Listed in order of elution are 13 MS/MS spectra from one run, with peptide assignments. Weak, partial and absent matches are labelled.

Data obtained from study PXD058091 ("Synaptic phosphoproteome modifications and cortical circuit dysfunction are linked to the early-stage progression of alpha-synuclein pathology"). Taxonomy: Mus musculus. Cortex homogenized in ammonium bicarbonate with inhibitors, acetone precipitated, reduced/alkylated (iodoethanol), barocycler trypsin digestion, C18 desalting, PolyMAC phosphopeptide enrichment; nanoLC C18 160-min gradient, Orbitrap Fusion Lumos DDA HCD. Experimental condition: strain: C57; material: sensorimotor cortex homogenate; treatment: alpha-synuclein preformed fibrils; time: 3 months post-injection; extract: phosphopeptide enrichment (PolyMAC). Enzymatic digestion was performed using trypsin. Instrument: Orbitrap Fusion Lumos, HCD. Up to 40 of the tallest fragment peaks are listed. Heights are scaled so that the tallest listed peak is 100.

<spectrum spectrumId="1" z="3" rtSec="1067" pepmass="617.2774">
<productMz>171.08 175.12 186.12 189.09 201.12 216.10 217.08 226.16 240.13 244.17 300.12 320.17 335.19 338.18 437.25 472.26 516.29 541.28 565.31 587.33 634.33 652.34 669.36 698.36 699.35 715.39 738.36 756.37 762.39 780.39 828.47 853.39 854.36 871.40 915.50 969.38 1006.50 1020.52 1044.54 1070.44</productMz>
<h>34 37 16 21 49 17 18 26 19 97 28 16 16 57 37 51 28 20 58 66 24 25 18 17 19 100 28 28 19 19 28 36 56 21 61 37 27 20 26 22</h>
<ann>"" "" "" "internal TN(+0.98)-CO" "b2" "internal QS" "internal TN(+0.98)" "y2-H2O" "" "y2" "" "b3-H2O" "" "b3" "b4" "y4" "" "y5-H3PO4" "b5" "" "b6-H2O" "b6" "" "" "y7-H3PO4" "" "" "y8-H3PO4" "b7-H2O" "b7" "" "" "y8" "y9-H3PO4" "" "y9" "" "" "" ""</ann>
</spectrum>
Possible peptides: {"LSHVQSQTN(+0.98)GGTS(+79.97)PMPK": "very likely, 90%"}
PTMs: deamidation on N9 and phosphorylation on S13
Intensity explained: 53%
From protein: Leucine-rich repeat and fibronectin type-III domain-containing protein 4 (Lrfn4, Q80XU8)
Observed mass: 1848.810 Da

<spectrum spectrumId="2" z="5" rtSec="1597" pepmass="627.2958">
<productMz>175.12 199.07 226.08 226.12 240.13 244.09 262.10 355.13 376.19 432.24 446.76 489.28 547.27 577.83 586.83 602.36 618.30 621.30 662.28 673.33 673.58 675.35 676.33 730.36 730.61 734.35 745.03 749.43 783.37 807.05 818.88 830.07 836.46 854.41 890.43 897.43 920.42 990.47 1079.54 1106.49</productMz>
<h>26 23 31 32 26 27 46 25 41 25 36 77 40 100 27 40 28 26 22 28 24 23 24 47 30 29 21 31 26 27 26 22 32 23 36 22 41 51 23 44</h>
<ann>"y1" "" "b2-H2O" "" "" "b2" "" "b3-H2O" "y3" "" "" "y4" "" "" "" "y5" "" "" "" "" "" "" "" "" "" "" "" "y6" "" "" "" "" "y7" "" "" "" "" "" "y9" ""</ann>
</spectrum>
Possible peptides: {"ENEATTAEHNHNKGN(+0.98)GGYKNESFLLNSR": "long shot, 35%", "ENEATTAEHNHNKGNGGYKNESFLLNSR picked at isotope +1": "long shot, 20%", "ENEATTAEHN(+0.98)HNKGNGGYKNESFLLNSR": "long shot, 10%", "ENEATTAEHNHN(+0.98)KGNGGYKNESFLLNSR": "long shot, 10%"}
Observed mass: 3131.443 Da

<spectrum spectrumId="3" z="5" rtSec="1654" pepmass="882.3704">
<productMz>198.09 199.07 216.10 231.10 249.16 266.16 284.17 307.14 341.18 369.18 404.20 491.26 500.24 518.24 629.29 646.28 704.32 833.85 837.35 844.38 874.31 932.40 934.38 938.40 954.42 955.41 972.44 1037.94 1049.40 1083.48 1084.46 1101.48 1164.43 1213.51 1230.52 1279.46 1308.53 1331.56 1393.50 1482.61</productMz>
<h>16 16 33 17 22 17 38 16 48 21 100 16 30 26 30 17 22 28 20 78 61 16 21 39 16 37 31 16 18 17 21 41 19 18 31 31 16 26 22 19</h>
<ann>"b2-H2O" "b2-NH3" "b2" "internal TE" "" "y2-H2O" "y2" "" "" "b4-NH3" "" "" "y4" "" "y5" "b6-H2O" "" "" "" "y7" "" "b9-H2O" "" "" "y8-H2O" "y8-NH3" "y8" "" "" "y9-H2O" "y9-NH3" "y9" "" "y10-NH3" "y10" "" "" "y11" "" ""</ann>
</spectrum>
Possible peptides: {"QSGLYDGQTHQTVTNC(+57.02)AQDRES(+79.97)PDGSYTEEQSQESEHK picked at isotope +1": "long shot, 35%", "QSGLYDGQTHQTVTNC(+57.02)AQDRESPDGS(+79.97)YTEEQSQESEHK picked at isotope +1": "long shot, 5%", "QSGLYDGQTHQT(+79.97)VTNC(+57.02)AQDRESPDGSYTEEQSQESEHK picked at isotope +1": "long shot, 5%", "QSGLYDGQT(+79.97)HQTVTNC(+57.02)AQDRESPDGSYTEEQSQESEHK picked at isotope +1": "long shot, 5%"}
The site of the modification is ambiguous.
Observed mass: 4406.816 Da (M+1 peak)

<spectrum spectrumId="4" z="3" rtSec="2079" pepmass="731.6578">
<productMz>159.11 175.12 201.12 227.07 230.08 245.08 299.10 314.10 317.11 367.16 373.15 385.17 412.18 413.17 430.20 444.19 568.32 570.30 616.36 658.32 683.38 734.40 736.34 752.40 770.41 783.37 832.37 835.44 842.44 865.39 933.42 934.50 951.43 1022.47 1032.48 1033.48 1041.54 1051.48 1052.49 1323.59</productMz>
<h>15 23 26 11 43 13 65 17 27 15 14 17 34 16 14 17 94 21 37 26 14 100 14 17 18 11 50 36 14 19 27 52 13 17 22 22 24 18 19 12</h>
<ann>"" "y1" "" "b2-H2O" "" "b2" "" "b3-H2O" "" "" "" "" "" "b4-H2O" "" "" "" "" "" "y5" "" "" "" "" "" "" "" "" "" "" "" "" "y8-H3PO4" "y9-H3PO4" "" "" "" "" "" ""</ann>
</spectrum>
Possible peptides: {"EDSVVAETQLASHS(+79.97)PEEQR picked at isotope +1": "likely, 70%", "EDSVVAETQLAS(+79.97)HSPEEQR picked at isotope +1": "long shot, 15%"}
The site of the modification is ambiguous.
From protein: LIM domain only 7 (Lmo7, A0AAQ4VMW3)
Observed mass: 2191.952 Da (M+1 peak)

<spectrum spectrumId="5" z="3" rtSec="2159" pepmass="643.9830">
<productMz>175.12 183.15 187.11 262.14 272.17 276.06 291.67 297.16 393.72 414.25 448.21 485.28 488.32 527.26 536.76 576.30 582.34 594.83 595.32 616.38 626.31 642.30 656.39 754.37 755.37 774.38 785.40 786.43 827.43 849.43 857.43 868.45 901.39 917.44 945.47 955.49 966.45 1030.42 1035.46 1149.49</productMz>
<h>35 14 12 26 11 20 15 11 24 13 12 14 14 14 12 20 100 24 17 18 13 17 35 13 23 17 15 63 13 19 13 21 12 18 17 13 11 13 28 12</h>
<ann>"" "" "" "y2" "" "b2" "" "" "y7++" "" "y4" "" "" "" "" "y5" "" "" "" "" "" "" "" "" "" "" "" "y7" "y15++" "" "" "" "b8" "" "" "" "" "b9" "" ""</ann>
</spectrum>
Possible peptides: {"C(+57.02)DPEKEAAELPIKADDK picked at isotope +1": "very likely, 90%"}
PTMs: carbamidomethylation on C1
Intensity explained: 25%
From protein: Zinc transporter ZIP10 (Slc39a10, Q6P5F6)
Observed mass: 1928.927 Da (M+1 peak)

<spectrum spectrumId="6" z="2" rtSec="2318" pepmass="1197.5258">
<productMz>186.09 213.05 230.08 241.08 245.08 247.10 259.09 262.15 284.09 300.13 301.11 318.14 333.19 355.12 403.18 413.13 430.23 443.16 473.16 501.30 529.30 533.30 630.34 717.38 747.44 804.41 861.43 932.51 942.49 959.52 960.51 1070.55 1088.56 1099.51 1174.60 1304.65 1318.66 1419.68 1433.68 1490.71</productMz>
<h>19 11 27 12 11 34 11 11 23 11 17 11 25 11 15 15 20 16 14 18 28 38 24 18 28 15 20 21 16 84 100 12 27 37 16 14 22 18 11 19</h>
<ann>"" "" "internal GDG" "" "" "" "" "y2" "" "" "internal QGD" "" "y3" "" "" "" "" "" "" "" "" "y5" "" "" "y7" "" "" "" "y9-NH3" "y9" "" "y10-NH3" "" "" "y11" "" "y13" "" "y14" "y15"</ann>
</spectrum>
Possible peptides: {"DGVEDGDSQGDGSSQPDTISIASR picked at isotope +1": "very likely, 90%"}
PTMs: none
Intensity explained: 36%
From protein: Kalirin (Kalrn, A2CG49)
Observed mass: 2393.037 Da (M+1 peak)

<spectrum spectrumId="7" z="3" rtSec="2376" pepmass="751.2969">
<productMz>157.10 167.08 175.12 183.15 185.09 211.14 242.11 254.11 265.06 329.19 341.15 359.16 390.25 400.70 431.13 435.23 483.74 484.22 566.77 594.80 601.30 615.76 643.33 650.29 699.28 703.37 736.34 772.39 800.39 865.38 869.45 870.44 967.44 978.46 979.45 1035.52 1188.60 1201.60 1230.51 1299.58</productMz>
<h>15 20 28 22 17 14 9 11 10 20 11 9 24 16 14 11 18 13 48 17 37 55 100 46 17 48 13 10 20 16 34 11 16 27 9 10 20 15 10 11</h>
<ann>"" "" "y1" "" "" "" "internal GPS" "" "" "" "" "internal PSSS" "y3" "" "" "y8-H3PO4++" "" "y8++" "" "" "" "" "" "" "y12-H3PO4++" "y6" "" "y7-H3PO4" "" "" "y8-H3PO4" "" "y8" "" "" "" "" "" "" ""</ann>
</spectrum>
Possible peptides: {"MGPSSSPIPS(+79.97)PS(+79.97)PS(+79.97)PTDSKR": "likely, 80%"}
Observed mass: 2250.869 Da

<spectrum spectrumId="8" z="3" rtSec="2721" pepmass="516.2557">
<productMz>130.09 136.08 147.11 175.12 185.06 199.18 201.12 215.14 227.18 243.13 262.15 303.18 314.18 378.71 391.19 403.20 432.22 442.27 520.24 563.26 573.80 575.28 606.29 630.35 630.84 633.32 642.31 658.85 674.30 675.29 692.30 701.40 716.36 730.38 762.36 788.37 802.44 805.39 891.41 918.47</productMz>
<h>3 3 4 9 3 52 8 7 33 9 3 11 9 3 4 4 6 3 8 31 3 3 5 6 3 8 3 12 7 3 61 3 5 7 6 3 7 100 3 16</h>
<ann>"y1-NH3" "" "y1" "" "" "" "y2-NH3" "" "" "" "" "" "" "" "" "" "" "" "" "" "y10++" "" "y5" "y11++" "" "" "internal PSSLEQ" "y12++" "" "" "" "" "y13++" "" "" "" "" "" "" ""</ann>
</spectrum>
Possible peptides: {"DN(+0.98)GIRPSSLEQMAK": "very likely, 90%"}
PTMs: deamidation on N2
Intensity explained: 10%
From protein: Trifunctional enzyme subunit beta, mitochondrial (Hadhb, Q99JY0)
Observed mass: 1545.745 Da
Further peaks fit a co-eluting peptide: HKEFLEELEESR, charge 3, m/z 515.92; its peaks: 175.12 -> y1, 262.15 -> y2, 391.19 -> y3, 520.24 -> y4, 633.32 -> y5, 762.36 -> y6, 891.41 -> y7

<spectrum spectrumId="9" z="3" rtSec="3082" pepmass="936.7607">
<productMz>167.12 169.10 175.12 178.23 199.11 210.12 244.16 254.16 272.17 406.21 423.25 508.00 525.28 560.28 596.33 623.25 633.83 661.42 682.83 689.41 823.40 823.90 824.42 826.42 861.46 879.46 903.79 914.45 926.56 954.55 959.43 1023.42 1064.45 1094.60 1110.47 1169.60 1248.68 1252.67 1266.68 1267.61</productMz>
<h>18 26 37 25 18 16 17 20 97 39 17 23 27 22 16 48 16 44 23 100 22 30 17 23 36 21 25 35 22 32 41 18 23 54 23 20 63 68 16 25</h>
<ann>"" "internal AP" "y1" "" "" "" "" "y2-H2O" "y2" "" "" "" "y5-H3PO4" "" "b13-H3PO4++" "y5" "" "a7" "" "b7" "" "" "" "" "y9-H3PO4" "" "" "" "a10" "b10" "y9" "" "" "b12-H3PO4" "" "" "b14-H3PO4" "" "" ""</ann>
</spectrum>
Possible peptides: {"RAPPGPLPPAAS(+79.97)PGPPAAS(+79.97)PPAAPSS(+79.97)PR": "very likely, 85%", "RAPPGPLPPAAS(+79.97)PGPPAAS(+79.97)PPAAPS(+79.97)SPR": "long shot, 5%"}
The site of the modification is ambiguous.
PTMs: phosphorylation on S12, phosphorylation on S19 and phosphorylation on S26
Intensity explained: 53%
From protein: Potassium/sodium hyperpolarization-activated cyclic nucleotide-gated channel 2 (Hcn2, O88703)
Observed mass: 2807.260 Da

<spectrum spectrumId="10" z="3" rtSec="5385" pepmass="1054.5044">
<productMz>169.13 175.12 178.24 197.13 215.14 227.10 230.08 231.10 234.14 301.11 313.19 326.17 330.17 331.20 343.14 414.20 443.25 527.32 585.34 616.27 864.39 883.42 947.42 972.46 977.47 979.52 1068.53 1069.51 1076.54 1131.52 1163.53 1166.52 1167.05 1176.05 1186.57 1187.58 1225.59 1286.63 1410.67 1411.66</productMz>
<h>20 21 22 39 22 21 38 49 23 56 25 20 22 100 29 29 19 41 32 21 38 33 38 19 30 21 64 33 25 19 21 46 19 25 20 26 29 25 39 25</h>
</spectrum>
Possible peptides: no reliable match
Observed mass: 3160.491 Da

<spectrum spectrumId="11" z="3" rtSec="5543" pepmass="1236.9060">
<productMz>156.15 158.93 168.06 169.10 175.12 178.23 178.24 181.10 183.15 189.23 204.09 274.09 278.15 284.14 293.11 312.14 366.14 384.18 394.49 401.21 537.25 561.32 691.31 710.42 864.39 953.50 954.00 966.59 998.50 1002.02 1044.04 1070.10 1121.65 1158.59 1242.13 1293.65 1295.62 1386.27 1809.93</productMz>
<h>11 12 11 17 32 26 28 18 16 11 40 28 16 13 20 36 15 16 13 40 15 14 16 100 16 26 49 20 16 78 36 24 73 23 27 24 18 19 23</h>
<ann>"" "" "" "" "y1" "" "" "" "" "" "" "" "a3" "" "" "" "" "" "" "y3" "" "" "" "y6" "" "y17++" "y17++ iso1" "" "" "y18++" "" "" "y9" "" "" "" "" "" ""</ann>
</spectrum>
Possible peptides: {"AFSYDDALEDPAPMT(+79.97)PPPSDMGSIPWKPVIPER picked at isotope +2": "toss-up, 45%", "AFS(+79.97)YDDALEDPAPMTPPPSDMGSIPWKPVIPER picked at isotope +2": "long shot, 10%"}
The site of the modification is ambiguous.
Observed mass: 3707.696 Da (M+2 peak)

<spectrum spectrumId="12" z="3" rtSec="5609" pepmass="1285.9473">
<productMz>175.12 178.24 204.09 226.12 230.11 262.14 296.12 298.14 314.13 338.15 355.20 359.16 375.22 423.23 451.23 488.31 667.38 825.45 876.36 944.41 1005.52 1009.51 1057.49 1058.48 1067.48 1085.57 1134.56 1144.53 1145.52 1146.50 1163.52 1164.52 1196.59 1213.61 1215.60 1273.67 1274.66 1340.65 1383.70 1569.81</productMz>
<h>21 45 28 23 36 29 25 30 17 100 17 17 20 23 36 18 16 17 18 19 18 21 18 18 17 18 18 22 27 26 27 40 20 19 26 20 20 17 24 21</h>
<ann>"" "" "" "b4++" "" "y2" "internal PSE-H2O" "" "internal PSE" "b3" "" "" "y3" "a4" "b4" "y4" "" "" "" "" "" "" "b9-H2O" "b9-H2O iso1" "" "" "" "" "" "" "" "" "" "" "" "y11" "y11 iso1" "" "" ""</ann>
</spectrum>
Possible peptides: {"AEHIC(+57.02)TYSLS(+79.97)PSELPVASVEKDSPESPFEVIIDK picked at isotope +2": "long shot, 25%", "AEHIC(+57.02)TYSLSPSELPVASVEKDS(+79.97)PESPFEVIIDK picked at isotope +2": "long shot, 15%", "AEHIC(+57.02)TYS(+79.97)LSPSELPVASVEKDSPESPFEVIIDK picked at isotope +2": "long shot, 10%", "AEHIC(+57.02)T(+79.97)YSLSPSELPVASVEKDSPESPFEVIIDK picked at isotope +2": "long shot, 5%"}
The site of the modification is ambiguous.
Observed mass: 3854.820 Da (M+2 peak)

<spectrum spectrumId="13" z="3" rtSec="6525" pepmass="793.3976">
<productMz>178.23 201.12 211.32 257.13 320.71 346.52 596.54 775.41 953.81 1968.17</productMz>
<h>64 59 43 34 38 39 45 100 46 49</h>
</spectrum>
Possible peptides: unknown
Observed mass: 2377.171 Da